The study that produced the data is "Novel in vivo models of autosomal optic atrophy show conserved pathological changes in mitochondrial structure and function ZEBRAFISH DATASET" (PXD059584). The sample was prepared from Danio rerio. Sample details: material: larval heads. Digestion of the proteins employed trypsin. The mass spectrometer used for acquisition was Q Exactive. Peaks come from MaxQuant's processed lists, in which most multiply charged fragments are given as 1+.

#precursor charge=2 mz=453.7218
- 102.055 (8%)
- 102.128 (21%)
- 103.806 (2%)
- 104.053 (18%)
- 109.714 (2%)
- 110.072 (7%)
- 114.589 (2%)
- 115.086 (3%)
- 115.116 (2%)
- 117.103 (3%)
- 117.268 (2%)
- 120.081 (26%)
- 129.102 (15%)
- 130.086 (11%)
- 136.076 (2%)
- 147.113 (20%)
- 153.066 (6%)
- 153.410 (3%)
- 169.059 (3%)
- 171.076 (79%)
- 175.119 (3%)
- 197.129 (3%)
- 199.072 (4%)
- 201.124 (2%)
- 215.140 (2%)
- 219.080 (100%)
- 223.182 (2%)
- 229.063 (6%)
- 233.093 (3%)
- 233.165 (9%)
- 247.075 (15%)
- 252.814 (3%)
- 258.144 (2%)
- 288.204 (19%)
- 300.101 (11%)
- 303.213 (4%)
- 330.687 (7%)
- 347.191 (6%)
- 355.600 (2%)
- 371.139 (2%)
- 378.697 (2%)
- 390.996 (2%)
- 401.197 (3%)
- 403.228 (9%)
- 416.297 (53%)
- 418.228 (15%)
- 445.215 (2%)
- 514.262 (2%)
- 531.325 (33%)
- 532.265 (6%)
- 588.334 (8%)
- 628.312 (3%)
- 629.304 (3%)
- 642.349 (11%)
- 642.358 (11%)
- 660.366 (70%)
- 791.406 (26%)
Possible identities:
1. DMEDLRK [99%]
Mods: none
Formula: C36H63N11O14S
Monoisotopic mass: 905.4277 Da
Precursor mass error: +1.5 ppm
Bond coverage: 6 of 6
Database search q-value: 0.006
Taxon: Danio rerio
Order not shown by the fragments: none
Fragment assignments: {"219.08": "a2", "660.37": "y5", "416.30": "y3", "531.33": "y4", "791.41": "y6", "147.11": "y1", "104.05": "immonium M", "247.08": "b2", "129.10": "y1-H2O", "130.09": "y1-NH3", "642.36": "y5-H2O", "102.06": "immonium E", "330.69": "y5^2+", "229.06": "b2-H2O", "303.21": "y2", "514.26": "int. EDLR"}